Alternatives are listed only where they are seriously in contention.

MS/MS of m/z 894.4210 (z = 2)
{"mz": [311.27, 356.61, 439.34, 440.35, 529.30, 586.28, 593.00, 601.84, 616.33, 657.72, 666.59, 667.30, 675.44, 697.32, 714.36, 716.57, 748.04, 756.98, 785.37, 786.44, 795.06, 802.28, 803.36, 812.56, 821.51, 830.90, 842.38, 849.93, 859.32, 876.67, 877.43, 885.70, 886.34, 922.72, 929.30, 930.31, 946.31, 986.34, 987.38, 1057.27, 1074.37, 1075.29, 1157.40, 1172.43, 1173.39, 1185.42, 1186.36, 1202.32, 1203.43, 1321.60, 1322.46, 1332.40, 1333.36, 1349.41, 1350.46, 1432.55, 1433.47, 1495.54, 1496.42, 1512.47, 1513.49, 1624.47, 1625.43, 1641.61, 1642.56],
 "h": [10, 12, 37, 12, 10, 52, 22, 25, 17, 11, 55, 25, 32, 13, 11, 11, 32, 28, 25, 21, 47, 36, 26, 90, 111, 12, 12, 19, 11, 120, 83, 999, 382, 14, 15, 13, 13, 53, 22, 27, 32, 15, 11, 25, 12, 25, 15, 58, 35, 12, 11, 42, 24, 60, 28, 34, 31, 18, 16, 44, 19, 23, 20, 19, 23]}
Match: QARPYGEGSQQFYEK
Confidence: confident
Calculated mass: 1786.8275 Da
Mass error: -0.0 ppm
Matched intensity: 77%
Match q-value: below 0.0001
Protein: ATP synthase subunit gamma (BEMITA_LOCUS2907, A0A9P0A374)
Measured neutral mass: 1786.827 Da
Order not fixed by the main ion series: Q1-A2, P4-Y5, G6-E7, S9-Q10, E14-K15
Peak assignments: y3 (439.34) | y4 (586.28) | y8 (986.34) | y10 (1172.43) | y12 (1432.55) | y13 2+ (795.06) | b7 (802.28) | b8 (859.32) | b10 (1074.37) | b11 (1202.32) | b12 (1349.41) | b13 (1512.47) | y14-NH3 (1642.56) | b7-NH3 (785.37) | b10-NH3 (1057.27) | b11-NH3 (1185.42) | b12-NH3 (1332.40) | b14-NH3 (1624.47) | b14-H2O 2+ (812.56) | b14 2+ or y14-H2O 2+ (821.51) | p-H2O 2+ (885.70) | p-NH3 2+ (886.34) | y3 M+1 (440.35) | y8 M+1 (987.38) | b10 M+1 (1075.29) | y10 M+1 (1173.39) | b11-NH3 M+1 (1186.36) | b11 M+1 (1203.43) | b12-NH3 M+1 (1333.36) | b12 M+1 (1350.46) | y12 M+1 (1433.47) | b13 M+1 (1513.49) | b14-NH3 M+1 (1625.43)

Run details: Taxonomy: Bemisia tabaci. For digestion, trypsin was used. Which instrument? LTQ Orbitrap Velos. Low-resolution MS/MS; allow 0.5 m/z on fragment masses.